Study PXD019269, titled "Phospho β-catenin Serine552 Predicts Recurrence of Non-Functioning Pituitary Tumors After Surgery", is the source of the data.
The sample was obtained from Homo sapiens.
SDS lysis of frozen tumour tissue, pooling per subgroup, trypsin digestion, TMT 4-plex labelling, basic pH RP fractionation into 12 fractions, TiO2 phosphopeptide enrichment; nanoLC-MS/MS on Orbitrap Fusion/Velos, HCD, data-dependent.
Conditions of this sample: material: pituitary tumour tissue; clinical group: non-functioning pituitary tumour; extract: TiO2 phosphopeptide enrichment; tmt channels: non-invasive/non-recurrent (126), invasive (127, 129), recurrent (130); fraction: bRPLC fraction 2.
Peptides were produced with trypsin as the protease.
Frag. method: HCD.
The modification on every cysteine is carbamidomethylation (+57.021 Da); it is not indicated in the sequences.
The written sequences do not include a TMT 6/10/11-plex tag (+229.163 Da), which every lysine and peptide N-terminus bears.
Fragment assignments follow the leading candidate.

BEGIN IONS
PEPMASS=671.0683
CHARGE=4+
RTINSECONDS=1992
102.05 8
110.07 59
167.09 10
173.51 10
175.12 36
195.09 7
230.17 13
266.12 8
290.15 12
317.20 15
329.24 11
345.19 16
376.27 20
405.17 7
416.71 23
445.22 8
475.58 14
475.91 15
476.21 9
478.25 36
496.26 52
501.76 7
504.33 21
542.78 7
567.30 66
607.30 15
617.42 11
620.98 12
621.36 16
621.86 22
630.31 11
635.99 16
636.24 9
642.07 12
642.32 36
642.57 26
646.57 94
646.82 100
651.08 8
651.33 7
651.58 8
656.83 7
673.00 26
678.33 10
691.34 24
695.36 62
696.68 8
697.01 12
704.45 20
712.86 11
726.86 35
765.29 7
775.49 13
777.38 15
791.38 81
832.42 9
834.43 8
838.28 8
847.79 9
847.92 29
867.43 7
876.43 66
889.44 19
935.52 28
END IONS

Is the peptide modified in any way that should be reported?
Yes. On the peptide: phosphorylation on S10.

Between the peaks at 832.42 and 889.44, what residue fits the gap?
The interval measures 57.02 and matches glycine (G), residue mass 57.02.

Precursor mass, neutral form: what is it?
From (m/z − 1.00728) × 4 we get 2680.244 Da.

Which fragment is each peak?
* 102.05 = imm(E)
* 110.07 = imm(H)
* 167.09 = GH-CO internal
* 175.12 = y1+
* 195.09 = GH internal
* 230.17 = whole tag
* 266.12 = HQ internal
* 329.24 = b1+
* 416.71 = y7++
* 445.22 = y8++
* 478.25 = b6++
* 496.26 = y4+
* 501.76 = y9++
* 542.78 = b7++
* 567.30 = y5+
* 607.30 = b8++
* 646.57 = p-H3PO4++++
* 646.82 = p-H3PO4++++ M+1
* 656.83 = b9++
* 678.33 = y6-NH3+
* 691.34 = b10-H3PO4++
* 695.36 = y6+
* 726.86 = b11-H3PO4++
* 791.38 = b12-H3PO4++
* 832.42 = y7+
* 847.92 = b13-H3PO4++
* 876.43 = b14-H3PO4++
* 889.44 = y8+

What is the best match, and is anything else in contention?
VPREEDEEVS(ph)AELGHQAPSHR
Confidence in the match: 99%

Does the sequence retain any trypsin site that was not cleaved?
1, on the C-terminal side of R3.